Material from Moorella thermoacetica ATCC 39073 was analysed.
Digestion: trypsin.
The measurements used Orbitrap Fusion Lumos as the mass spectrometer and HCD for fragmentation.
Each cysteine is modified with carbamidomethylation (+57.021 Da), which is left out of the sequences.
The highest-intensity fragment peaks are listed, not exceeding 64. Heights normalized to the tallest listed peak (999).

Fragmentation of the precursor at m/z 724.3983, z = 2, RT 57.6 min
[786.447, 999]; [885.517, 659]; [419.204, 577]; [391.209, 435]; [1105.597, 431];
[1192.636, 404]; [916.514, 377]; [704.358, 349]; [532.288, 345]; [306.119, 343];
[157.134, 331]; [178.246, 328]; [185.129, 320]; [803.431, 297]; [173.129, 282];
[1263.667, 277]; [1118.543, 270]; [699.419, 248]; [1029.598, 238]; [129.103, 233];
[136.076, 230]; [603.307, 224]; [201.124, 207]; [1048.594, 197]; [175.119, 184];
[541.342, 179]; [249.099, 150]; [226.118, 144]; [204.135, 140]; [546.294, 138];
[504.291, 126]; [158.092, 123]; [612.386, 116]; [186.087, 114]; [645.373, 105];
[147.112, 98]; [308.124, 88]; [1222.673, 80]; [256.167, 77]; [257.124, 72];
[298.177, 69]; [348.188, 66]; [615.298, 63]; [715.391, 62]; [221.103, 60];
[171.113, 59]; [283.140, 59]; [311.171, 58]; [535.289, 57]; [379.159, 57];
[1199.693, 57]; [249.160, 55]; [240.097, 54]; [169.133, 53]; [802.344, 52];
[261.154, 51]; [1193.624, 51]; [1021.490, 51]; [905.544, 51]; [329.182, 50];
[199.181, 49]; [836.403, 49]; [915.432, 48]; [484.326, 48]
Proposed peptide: ALASGYVSSAGPLVR
Certainty: 99%
Lower-ranked matches: none found
Monoisotopic mass: 1446.7831 Da
Error: -0.7 ppm
Cleavages seen: 11 of 14
Order not shown by the fragments: A1-L2, P12-V14
What each peak is:
- 136.076: Y immonium
- 157.134: a(2)
- 158.092: y(1)-NH3
- 175.119: y(1)
- 185.129: b(2)
- 226.118: internal AGP
- 256.167: b(3)
- 308.124: internal SGY
- 329.182: internal LASG
- 484.326: y(4)
- 541.342: y(5)
- 612.386: y(6)
- 699.419: y(7)
- 715.391: precursor-H2O 2+
- 786.447: y(8)
- 836.403: b(9)
- 885.517: y(9)
- 1048.594: y(10)
- 1105.597: y(11)
- 1192.636: y(12)
- 1263.667: y(13)